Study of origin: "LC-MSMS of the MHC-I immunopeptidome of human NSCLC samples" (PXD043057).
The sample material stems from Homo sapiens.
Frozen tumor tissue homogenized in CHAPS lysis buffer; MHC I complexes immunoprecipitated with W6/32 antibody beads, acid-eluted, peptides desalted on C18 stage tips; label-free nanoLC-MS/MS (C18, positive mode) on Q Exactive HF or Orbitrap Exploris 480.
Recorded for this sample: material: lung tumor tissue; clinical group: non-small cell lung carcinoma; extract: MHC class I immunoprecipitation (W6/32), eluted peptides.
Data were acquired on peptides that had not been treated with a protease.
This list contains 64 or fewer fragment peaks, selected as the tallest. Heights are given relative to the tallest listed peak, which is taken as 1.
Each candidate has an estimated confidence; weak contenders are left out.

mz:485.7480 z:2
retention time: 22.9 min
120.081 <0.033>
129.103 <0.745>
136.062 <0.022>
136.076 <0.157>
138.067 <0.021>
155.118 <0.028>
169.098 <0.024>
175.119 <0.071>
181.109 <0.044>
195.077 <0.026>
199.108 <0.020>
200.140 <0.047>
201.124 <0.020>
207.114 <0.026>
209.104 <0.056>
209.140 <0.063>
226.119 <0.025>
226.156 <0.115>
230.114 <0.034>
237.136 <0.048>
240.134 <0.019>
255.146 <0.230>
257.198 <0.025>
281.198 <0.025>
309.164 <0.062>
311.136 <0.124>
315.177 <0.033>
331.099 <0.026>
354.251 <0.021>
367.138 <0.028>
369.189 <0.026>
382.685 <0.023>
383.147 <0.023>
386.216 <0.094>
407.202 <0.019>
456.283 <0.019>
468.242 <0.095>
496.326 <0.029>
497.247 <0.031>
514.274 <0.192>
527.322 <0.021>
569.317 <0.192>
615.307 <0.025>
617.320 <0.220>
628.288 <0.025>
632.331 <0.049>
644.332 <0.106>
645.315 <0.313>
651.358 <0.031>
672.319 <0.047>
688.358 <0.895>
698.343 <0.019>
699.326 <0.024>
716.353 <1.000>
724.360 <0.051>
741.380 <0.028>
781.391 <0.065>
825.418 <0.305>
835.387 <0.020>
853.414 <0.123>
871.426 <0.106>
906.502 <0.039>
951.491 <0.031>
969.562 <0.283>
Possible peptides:
* TQRQMAHV (99%)
Formula: C39H67N15O12S
Theoretical neutral mass: 969.4814 Da
Bond coverage: 6 of 7
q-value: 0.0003
Source protein: Histone acetyltransferase p300 (EP300, Q09472)
Protein's organism: Homo sapiens
Measured neutral mass: 969.481 Da
Order not fixed by the main ion series: T1-Q2
Peaks accounted for: 255.15 y2; 741.38 y6; 230.11 b2; 386.22 b3; 514.27 b4; 645.32 b5; 716.35 b6; 853.41 b7; 237.14 y2-H2O; 724.36 y6-NH3; 369.19 b3-NH3; 497.25 b4-NH3; 628.29 b5-NH3; 698.34 b6-H2O; 699.33 b6-NH3; 617.32 a5; 688.36 a6; 825.42 a7